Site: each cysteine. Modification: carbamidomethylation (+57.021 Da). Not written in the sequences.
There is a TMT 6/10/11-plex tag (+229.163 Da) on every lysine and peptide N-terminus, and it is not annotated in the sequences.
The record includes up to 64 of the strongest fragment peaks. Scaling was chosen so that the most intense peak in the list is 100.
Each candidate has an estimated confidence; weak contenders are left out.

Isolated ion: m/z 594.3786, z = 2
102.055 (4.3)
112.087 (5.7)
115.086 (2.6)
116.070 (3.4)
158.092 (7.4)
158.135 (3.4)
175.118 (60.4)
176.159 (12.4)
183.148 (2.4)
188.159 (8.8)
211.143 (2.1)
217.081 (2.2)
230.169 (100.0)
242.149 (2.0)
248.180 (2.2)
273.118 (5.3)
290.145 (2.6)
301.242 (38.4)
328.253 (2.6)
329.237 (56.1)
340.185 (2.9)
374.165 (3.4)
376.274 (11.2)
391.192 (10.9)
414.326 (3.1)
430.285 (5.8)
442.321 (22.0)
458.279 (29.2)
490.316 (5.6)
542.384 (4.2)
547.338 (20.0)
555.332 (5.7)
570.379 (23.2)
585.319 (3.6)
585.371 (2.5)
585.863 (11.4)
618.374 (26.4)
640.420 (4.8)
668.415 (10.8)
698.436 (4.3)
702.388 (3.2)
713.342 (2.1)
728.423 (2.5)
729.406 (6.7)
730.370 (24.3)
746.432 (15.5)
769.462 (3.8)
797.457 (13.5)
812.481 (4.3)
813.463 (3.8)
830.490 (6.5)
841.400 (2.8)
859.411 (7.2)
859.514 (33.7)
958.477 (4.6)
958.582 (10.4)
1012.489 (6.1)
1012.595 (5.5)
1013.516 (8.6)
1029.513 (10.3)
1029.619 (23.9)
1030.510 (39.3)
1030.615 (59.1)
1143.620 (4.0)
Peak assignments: cleaved tag 230.169; a(1) 301.242; b(1) 329.237; y(1) 376.274; a(2) 414.326; b(2) 442.321; y(2) 490.316; a(3) 542.384; y(3) 547.338; b(3) 570.379; parent-H2O 2+ 585.371; parent-NH3 2+ 585.863; y(4) 618.374; b(5) 698.436; y(5)-NH3 729.406; y(5) 746.432; b(6) 812.481; y(6) 859.514
Peptide: VLQAGNK
ID confidence: 99%
Formula: C47[13C]8H96N12[15N]2O14 | Theoretical neutral mass: 1186.7440 Da | Mass error: -1.1 ppm | Bond coverage: 6 of 6 | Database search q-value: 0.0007 | From protein: LIM zinc-binding domain-containing protein (NEMVEDRAFT_v1g164443, A7RZ98) | Residues: 220-226 | Organism: Nematostella vectensis | Measured neutral mass: 1186.743 Da

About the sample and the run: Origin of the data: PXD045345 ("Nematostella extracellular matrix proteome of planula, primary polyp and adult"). Species sampled: Nematostella vectensis. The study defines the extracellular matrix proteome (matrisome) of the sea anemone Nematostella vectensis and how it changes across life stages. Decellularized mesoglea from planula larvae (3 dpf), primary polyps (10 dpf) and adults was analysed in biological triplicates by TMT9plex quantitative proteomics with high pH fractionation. Sample details: material: decellularized mesoglea (extracellular matrix). Proteolysis was carried out with trypsin. MS used: Q Exactive.